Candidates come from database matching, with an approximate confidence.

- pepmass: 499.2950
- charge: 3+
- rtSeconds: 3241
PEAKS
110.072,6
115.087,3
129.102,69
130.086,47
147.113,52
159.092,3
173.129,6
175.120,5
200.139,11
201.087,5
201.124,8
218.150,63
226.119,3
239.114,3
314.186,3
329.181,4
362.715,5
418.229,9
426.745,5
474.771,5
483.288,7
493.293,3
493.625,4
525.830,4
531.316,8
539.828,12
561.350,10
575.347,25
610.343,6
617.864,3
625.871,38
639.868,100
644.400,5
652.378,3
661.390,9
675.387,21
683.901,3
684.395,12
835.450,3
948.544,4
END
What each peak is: b(11)^2+ = 639.87, y(1)-H2O = 129.10, y(2) = 218.15, y(1) = 147.11, y(1)-NH3 = 130.09, b(10)^2+ = 575.35, b(12)^2+ = 675.39, b(9)^2+ = 539.83, y(2)-H2O = 200.14, y(4) = 418.23, y(5) = 531.32, b(2) = 201.12, b(8)^2+ = 483.29, b(5)-NH3 = 610.34, a(2) = 173.13, b(8)-NH3^2+ = 474.77, internal AE = 201.09, y(6) = 644.40, b(7)^2+ = 426.75, b(6)^2+ = 362.72, b(8)-NH3 = 948.54, y(3)-H2O = 329.18, p-NH3^3+ = 493.63, b(5)^2+ = 314.19, p-H2O^3+ = 493.29, b(7)-NH3 = 835.45, internal PQ = 226.12
Assignment: SLRRNPQLLAEAK (99%)
PTMs: none
Chemical formula: C64H114N22O19
Monoisotopic mass: 1494.8631 Da
Mass error: +0.1 ppm
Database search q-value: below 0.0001
Source protein: Uncharacterized protein (LtaPh_0305800, A0A640K7D3)
Position in protein: 199-211
Residues the ladder does not order: S1-L2, R3-N5

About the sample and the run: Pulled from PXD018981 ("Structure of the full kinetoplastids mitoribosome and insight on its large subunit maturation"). Species listed for the study: Leishmania tarentolae and Trypanosoma cruzi cruzi. The sample was digested using trypsin. Mass spectrometer: Q Exactive.